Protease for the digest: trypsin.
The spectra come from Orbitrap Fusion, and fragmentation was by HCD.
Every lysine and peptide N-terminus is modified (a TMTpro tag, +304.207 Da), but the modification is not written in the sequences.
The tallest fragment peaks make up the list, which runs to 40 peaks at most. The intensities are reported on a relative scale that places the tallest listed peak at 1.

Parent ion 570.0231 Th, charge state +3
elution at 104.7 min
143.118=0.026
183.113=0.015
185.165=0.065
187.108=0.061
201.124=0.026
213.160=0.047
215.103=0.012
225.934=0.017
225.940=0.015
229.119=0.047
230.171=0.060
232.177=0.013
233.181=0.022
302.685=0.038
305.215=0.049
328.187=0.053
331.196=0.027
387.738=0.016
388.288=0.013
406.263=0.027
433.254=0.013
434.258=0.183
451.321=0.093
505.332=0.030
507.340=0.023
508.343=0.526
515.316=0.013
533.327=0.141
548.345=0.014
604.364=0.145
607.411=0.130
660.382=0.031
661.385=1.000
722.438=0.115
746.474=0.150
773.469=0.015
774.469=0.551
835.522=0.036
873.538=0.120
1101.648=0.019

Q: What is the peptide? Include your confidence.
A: EVAGIVLDVGK [very high, 99%]

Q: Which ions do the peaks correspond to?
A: internal-IV-CO = 185.17, internal-DV-CO = 187.11, internal-LD-CO = 201.12, internal-IV = 213.16, internal-DV = 215.10, internal-LD = 229.12, cleaved tag = 305.22, internal-VLD = 328.19, a1+ = 406.26, b1+ = 434.26, y1+ = 451.32, a2+ = 505.33, y2+ = 508.34, b2-H2O+ = 515.32, b2+ = 533.33, b3+ = 604.36, y3+ = 607.41, b4+ = 661.39, y4+ = 722.44, a5+ = 746.47, b5+ = 774.47, y5+ = 835.52, b6+ = 873.54, b8+ = 1101.65

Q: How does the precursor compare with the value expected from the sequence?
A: Theoretical m/z 570.0215; mass error +2.8 ppm.

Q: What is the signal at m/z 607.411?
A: The ion y3+ gives the peak at m/z 607.411; it corresponds to the last 3 residues (VGK), charge 1+.

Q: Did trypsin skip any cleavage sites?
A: Missed sites: 0.

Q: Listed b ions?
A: b1, b2, b3, b4, b5, b6 and b8.